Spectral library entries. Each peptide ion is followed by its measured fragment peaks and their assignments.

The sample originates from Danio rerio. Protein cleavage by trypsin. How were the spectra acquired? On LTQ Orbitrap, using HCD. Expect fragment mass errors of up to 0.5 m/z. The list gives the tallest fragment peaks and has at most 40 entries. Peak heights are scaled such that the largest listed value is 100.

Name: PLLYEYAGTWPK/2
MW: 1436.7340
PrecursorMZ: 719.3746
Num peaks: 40
136.11 7 imm Y
143.14 20
147.14 6 y1
159.09 8 imm W
183.14 95 a2
184.18 16
211.14 100 b2
212.18 20
226.22 8 y2-H2O
244.17 37 y2
245.19 8
249.16 5
324.28 36 b3
325.26 11
430.31 12 y3
431.28 6
459.38 7 a4
487.27 6 b4
588.34 11 y5
589.32 8
616.33 6 b5
659.36 13 y6
660.38 7 y6 iso1
822.40 20 y7
823.40 18
951.45 24 y8
952.46 23
953.47 5
996.57 19
1114.50 37 y9
1115.48 65
1116.44 18
1182.64 9
1227.58 34 y10
1228.57 68
1229.53 22
1269.69 11
1340.63 6 y11
1341.67 20
1342.71 6
Estimated confidence: firm